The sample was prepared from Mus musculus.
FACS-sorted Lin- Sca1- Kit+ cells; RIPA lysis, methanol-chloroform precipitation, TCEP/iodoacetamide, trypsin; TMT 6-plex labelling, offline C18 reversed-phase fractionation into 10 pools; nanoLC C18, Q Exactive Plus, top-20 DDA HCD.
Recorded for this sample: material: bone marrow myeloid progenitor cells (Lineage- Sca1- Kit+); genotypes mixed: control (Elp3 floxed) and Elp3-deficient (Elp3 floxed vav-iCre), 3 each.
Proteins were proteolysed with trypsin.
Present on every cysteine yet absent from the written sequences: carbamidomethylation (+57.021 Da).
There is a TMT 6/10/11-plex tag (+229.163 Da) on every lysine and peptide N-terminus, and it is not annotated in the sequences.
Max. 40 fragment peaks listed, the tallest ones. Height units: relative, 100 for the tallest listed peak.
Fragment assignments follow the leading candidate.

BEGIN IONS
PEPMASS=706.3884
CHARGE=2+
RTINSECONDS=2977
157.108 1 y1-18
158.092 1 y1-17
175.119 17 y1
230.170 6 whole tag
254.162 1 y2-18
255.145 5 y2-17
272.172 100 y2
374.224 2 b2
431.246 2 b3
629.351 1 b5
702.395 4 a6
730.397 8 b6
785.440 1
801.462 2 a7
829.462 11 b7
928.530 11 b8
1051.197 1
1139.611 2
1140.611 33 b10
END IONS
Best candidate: SGGPTTVVPDPR
Confidence: 0.99
Other candidates: none close
Modified residues: only the fixed ones; Precursor error: -3.4 ppm; Share of listed intensity explained: 98%; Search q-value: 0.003; Protein's organism: Mus musculus; Precursor neutral mass: 1410.762 Da